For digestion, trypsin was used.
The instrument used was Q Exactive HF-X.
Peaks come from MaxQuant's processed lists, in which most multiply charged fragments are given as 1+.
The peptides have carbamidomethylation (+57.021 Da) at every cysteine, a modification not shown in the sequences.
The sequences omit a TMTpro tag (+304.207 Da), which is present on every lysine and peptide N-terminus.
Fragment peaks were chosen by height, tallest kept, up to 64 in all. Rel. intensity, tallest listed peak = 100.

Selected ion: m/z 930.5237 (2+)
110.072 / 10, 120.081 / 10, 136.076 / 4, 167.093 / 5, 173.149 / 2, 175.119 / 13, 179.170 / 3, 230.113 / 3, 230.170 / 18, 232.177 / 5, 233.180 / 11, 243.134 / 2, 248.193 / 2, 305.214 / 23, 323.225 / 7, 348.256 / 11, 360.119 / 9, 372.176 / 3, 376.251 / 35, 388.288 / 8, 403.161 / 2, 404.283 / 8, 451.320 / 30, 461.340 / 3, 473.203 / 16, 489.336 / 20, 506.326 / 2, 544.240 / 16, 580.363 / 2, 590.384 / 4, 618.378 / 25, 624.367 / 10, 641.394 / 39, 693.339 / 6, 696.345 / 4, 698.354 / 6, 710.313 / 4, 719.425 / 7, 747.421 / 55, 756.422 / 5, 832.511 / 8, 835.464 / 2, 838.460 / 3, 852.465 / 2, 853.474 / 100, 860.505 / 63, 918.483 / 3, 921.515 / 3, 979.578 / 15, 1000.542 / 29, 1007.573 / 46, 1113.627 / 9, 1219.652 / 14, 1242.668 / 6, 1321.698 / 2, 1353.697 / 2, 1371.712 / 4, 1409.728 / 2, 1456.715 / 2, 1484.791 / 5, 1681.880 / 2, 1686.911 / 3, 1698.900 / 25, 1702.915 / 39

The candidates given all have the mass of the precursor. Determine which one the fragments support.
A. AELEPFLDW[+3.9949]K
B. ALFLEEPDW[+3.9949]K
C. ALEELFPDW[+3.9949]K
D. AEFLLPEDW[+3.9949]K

The answer is ALEELFPDW[+3.9949]K, option C. How many b and y ions does each candidate match? 11 for A, 11 for B, 17 for C and 7 for D.

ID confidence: high
Ions assigned: y4 (853.47) | b5 (860.51) | b4 (747.42) | b6 (1007.57) | y2 (641.39) | b1 (376.25) | y1 (451.32) | y5 (1000.54) | b3 (618.38) | whole tag (305.21) | b2 (489.34) | a6 (979.58) | b8 (1219.65) | a1 (348.26) | imm. F (120.08) | y2-NH3 (624.37) | y6 (1113.63) | a5 (832.51) | a4 (719.43) | y7 (1242.67) | y3 (756.42) | y9 (1484.79) | y8 (1371.71) | a3 (590.38) | int LEE (372.18) | a2 (461.34) | p-H2O²⁺ (921.52) | y4-H2O (835.46) | int PDW[+3.9949] (403.16) | b9 (1409.73) | y8-H2O (1353.70) | int LE (243.13)